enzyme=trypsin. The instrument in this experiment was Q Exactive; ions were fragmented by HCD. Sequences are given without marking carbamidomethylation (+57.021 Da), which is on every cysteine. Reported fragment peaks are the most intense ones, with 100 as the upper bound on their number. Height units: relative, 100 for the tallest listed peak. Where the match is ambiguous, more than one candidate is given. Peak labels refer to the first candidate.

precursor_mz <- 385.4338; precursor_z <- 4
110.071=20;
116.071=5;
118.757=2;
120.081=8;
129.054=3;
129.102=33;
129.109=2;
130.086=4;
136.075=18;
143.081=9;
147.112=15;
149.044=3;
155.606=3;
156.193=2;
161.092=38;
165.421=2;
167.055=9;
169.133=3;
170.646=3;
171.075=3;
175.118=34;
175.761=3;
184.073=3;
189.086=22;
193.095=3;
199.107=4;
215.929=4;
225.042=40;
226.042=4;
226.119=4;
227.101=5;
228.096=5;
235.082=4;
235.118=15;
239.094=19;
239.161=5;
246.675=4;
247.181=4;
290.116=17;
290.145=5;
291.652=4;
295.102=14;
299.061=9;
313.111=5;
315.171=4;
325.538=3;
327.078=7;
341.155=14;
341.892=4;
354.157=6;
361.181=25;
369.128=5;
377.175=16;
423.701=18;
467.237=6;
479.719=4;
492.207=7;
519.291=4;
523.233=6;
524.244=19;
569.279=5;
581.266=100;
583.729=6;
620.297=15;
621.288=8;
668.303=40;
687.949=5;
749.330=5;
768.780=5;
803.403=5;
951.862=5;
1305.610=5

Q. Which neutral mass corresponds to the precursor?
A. Evaluating 4 × (m/z − 1.00728) gives 1537.706 Da.

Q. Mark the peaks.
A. 175.118 -> y1 +R, 290.145 -> y2 +D, 377.175 -> y3 +S, 492.207 -> y4 +D, 620.297 -> y5 +K, 749.330 -> y6 +E, 423.701 -> y7 2+ +P, 199.107 -> b2 +TP, 110.071 -> imm. H

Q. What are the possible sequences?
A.
#1 TPHQTQPEKDSDR (confidence 0.99)

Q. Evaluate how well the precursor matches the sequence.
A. From the calculated m/z, 385.4353, an error of -3.9 ppm follows.

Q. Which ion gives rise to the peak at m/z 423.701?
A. m/z 423.701 = y7 2+; the last 7 residues (PEKDSDR), charge 2+.